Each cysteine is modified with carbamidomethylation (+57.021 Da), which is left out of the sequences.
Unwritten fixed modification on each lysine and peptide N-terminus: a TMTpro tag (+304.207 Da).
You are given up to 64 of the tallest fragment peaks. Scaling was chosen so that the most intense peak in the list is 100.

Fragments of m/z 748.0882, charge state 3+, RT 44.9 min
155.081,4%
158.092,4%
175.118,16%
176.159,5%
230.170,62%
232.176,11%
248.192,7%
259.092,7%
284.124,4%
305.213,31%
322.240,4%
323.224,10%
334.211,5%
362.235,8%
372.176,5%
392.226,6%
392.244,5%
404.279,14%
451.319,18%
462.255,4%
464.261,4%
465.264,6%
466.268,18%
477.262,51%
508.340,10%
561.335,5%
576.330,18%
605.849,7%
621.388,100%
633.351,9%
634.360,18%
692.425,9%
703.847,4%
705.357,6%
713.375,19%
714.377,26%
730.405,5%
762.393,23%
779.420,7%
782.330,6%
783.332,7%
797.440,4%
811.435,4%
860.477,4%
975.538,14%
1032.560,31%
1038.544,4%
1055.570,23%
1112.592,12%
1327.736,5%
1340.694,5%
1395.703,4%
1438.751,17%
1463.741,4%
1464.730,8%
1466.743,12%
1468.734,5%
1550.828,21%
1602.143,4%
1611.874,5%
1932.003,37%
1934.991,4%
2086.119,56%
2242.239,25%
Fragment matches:
451.32,y1
508.34,y2
692.43,y4
975.54,y7
1032.56,y8
362.24,b1
605.85,b6^2+
634.36,b7^2+
1550.83,b10
2242.24,p
305.21,tag ion
Suggested sequence: GEKGETGEPGSPGK [strong, 85%]; or GEKGETGPEGSPGK [very weak, 5%]
The peaks leave doubt about the order of one residue pair.
Mods: only the fixed ones
Formula: C78[13C]21H163N19[15N]6O32
Calculated monoisotopic mass: 2241.2423 Da
Mass error: +0.2 ppm
Explained intensity: 21%
Bonds covered: 6 of 13
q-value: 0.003
From protein: Collagen alpha-1(XXVIII) chain (Col28a1, Q2UY11)
Location: 748-761
Organism: Mus musculus
Stretches of unproven order: E2-T6, E8-G10, S11-P12

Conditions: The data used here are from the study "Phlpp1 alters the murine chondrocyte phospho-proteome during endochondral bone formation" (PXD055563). The material is from Mus musculus. Recorded for this sample: material: chondrocytes; extract: total protein (unenriched); fraction: 12. Digestion enzyme: trypsin. Spectrometer: Orbitrap Fusion Lumos.